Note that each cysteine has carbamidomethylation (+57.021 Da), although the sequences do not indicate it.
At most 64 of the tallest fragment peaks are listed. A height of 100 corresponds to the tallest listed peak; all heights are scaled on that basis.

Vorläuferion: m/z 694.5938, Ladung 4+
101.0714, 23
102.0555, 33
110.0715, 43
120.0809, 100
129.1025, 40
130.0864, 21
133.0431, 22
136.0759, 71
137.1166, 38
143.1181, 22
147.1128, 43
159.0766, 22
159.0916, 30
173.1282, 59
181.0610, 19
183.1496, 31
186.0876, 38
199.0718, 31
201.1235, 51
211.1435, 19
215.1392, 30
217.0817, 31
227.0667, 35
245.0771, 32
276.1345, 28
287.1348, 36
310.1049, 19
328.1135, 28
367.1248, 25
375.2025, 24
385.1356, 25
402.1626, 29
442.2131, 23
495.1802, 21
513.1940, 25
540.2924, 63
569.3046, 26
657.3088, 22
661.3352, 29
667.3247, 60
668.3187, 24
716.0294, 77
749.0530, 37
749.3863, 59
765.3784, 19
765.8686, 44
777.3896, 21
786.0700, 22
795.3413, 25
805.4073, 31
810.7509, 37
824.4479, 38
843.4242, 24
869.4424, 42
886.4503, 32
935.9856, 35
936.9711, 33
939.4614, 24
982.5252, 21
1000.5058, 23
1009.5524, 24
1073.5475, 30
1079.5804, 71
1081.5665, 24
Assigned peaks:
- y1 +K, 147.1128
- y7, 869.4424
- y8 +L, 982.5252
- y9 +P, 1079.5804
- y9 2+, 540.2924
- y15 2+, 886.4503
- y16 2+ +V, 935.9856
- y18 2+ +FQ, 1073.5475
- y18 3+, 716.0294
- y19 3+ +V, 749.0530
- y21 3+ +GQ, 810.7509
- b2 +ED, 245.0771
- y1-H2O, 129.1025
- y1-NH3, 130.0864
- b2-H2O, 227.0667
- b3-H2O, 328.1135
- b4-H2O, 385.1356
- b5-H2O, 513.1940
- a1, 102.0555
- a2, 217.0817
- internal-TG, 159.0766
- internal-SL-CO, 173.1282
- internal-PL-CO, 183.1496
- internal-GQ, 186.0876
- internal-SL, 201.1235
- internal-PL, 211.1435
- internal-FQ, 276.1345
- internal-TGQ, 287.1348
- internal-QVF, 375.2025
- internal-DTGQ, 402.1626
- imm(Q), 101.0714
- imm(H), 110.0715
- imm(F), 120.0809
- imm(Y), 136.0759
- y19 3+ isotope, 749.3863
Peptide call: EDTGQVFQVSHSFPHPLYDMSLLK
P(correct): 90%
PTMs: none | Elemental formula: C126H187N31O38S | Theoretical neutral mass: 2774.3374 Da | Bonds covered: 10 of 23 | Source protein: Prostate-specific antigen (KLK3, P07288) | Order not shown by the fragments: E1-D2, G4-Q5, F7-Q8, S10-H15, Y18-L23

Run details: The sample is from Homo sapiens. Sample details: material: prostate tissue, FFPE radical prostatectomy; extract: whole cell protein extract, FASP digest; method: super-SILAC spike-in, SAX fractionation, Q Exactive. These are HCD spectra.